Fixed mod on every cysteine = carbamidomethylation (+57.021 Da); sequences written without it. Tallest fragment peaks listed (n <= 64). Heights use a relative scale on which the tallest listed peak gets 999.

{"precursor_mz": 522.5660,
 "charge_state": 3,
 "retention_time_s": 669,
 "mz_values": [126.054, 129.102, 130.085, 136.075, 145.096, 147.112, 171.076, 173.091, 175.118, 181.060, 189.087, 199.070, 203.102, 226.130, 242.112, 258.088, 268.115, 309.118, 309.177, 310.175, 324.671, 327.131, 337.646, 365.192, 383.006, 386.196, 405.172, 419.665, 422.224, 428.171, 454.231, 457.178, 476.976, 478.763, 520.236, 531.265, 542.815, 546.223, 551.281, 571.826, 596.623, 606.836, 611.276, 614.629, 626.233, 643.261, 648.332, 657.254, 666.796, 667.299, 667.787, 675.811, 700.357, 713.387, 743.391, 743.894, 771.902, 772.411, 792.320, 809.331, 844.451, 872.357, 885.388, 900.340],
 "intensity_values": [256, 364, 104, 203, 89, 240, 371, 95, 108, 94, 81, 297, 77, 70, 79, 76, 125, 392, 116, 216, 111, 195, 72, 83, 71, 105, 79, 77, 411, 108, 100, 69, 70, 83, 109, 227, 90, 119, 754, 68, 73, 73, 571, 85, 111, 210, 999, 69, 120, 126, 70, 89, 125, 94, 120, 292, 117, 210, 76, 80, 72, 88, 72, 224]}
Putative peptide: ESQCRPCPPGSYK
Confidence: 99%
Molecular formula: C64H100N20O22S2 | Intensity explained: 50% | Backbone bonds with an ion: 7 of 12 | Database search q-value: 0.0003 | Protein match: Ephrin type-B receptor 3 (EPHB3, P54753) | Residues: 281-293 | Neutral mass: 1564.676 Da
Peak annotations:
ion	m/z
y6	648.332
y5	551.281
y10++	611.276
y1-H2O	129.102
b2-H2O	199.070
y1	147.112
y9++	531.265
b7-H2O	900.340
y2	310.175
b5-H2O	643.261
imm(Y)	136.075
b3-H2O	327.131
y11-NH3++ isotope	667.299
y11-NH3++	666.796
y6++	324.671
y1-NH3	130.085
y4	454.231
a2	189.087
internal PGS	242.112
internal PC	258.088

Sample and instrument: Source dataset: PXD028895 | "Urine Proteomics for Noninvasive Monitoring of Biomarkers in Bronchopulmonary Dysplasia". The specimen is from Homo sapiens. The sample: material: urine; time: within 72 hours of birth; extract: MStern Blotting tryptic digest. Cleavage enzyme: trypsin. Spectra were recorded on Q Exactive using HCD fragmentation.